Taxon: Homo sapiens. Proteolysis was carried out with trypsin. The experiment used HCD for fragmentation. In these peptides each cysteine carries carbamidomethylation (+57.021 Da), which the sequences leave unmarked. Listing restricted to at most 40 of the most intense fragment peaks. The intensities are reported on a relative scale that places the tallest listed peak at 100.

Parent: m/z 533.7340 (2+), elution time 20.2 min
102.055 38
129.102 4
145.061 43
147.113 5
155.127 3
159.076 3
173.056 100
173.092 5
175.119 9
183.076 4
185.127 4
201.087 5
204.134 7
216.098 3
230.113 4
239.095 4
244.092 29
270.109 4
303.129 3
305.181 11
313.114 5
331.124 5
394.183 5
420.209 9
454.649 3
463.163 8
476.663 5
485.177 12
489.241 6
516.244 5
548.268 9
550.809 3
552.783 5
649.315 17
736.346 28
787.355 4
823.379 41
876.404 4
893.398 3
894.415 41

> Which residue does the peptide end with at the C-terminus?
K, that is, lysine.

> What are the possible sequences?
#1 [Carbamyl]-EASSTQDTGK - 0.99

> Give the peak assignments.
102.055 E immonium | 129.102 y1-H2O | 145.061 a1 | 147.113 y1 | 159.076 internal AS | 173.056 b1 | 204.134 y2 | 216.098 a2 | 230.113 internal TQ | 244.092 b2 | 303.129 a3 | 305.181 y3 | 313.114 b3-H2O | 331.124 b3 | 420.209 y4 | 548.268 y5 | 649.315 y6 | 736.346 y7 | 823.379 y8 | 876.404 y9-H2O | 894.415 y9

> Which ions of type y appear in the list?
y1, y2, y3, y4, y5, y6, y7, y8 and y9.

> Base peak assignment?
What appears at m/z 173.056 is b1, namely the first residue (E), charge 1+.